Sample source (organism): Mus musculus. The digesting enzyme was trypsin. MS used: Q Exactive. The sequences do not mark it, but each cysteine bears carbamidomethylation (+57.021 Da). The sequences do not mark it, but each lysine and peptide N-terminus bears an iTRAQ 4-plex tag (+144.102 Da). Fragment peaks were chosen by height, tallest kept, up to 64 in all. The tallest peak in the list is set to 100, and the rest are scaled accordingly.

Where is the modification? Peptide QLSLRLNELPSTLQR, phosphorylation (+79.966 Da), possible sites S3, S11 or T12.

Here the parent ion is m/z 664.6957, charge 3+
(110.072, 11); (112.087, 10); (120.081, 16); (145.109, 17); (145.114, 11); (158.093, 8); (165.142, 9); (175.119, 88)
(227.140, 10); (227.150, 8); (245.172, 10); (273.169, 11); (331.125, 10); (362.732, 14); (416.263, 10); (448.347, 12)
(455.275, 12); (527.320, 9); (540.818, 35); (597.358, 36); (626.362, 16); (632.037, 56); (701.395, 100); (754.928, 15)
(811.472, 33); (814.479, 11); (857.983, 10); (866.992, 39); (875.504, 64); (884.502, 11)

The modification resides on S3; written in full, QLS[Phospho]LRLNELPSTLQR. What is seen for y6 at 701.395 and y7 at 814.479 fits S3 and does not fit S11. The evidence from y6 at 701.395 and y7 at 814.479 fits S3 and not T12.

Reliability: confident
Peak labels: 175.119 is y1; 416.263 is y3; 701.395 is y6; 814.479 is y7; 273.169 is b1; 158.093 is y1-NH3; 754.928 is y13-H3PO4²⁺; 811.472 is y14-H3PO4²⁺; 455.275 is b3-H3PO4; 362.732 is b5-H3PO4²⁺; 540.818 is b8-H3PO4²⁺; 597.358 is b9-H3PO4²⁺; 245.172 is a1; 632.037 is precursor-H3PO4³⁺; 112.087 is imm R-NH3; 145.109 is cleaved tag